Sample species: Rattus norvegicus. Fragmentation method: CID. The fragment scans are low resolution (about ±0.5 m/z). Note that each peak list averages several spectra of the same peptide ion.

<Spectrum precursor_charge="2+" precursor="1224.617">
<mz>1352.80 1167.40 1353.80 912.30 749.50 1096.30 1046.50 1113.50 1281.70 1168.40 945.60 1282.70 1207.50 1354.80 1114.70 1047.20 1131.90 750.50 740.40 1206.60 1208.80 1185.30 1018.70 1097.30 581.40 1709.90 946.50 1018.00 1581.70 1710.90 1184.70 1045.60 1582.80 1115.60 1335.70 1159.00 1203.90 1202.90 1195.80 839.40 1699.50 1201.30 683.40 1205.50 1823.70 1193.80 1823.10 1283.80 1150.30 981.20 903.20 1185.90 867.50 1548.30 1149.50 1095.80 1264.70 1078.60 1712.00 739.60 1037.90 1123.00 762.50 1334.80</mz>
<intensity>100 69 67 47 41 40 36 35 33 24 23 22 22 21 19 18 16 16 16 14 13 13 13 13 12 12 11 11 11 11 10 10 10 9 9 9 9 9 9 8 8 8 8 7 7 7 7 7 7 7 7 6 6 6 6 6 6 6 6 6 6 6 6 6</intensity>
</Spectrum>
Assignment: DAAVGPDLGAGGDAPAPAPVPAPAHTR
How sure: high
Modifications: none | Formula: C106H166N32O35 | Calculated mass: 2447.2193 Da | Explained intensity: 67%
Peak assignments: 581.40 y5 | 749.50 y7 | 945.60 y9 | 1113.50 y11 | 1184.70 y12 | 1281.70 y13 | 1352.80 y14 | 1581.70 y17 | 1709.90 y19 | 1823.10 y20 | 912.30 y20^2 | 1018.00 y22^2 | 1046.50 y23^2 | 1131.90 y25^2 | 739.60 b8 | 867.50 b10 | 1335.70 b16 | 1334.80 y14-H2O | 903.20 y20-H2O^2 | 1078.60 b13-H2O | 1149.50 b14-H2O | 839.40 a10 | 1096.30 y24^2 or b13 | 1167.40 y26^2 or b14 | 750.50 y7 M+1 | 946.50 y9 M+1 | 1114.70 y11 M+1 | 1282.70 y13 M+1 | 1353.80 y14 M+1 | 1710.90 y19 M+1